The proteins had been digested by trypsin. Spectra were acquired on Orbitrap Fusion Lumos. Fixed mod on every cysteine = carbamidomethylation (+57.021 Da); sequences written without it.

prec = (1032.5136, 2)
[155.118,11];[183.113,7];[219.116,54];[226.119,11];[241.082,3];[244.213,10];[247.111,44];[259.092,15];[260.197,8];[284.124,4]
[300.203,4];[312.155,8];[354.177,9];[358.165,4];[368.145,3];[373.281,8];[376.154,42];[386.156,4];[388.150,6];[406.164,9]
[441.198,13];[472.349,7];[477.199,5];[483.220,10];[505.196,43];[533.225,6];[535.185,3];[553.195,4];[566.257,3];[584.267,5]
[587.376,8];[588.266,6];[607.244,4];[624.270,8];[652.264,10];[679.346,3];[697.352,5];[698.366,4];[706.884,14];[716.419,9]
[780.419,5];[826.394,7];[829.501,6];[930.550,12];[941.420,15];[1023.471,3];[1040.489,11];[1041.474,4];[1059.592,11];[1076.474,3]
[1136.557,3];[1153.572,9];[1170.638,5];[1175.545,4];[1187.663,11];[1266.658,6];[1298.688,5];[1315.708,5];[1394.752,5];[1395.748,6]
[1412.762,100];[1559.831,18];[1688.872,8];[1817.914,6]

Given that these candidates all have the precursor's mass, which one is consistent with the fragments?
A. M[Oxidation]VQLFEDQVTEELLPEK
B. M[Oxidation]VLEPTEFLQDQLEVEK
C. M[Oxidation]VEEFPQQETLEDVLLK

The answer is C.

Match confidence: secure, 99%
Fragment matches: 1412.76 y12, 219.12 a2, 247.11 b2, 505.20 b4, 376.15 b3, 1559.83 y13, 259.09 internal EE, 706.88 y12²⁺, 441.20 b4-CH4SO, 930.55 y8, 1059.59 y9, 226.12 internal PQ, 483.22 internal PQQE, 652.26 b5, 354.18 internal PQQ, 406.16 internal EEF, 716.42 y6, 624.27 a5, 1688.87 y14, 260.20 y2, 587.38 y5, 373.28 y3, 312.16 b3-CH4SO, 472.35 y4, 183.11 b2-CH4SO, 1395.75 y12-NH3, 588.27 b5-CH4SO, 1817.91 y15, 829.50 y7, 388.15 internal EEF-H2O, 584.27 internal PQQET, 1315.71 y11, 780.42 y13²⁺, 1298.69 y11-NH3, 697.35 internal PQQETL, 477.20 a4, 1394.75 y12-H2O, 698.37 y12-NH3²⁺, 241.08 internal EE-H2O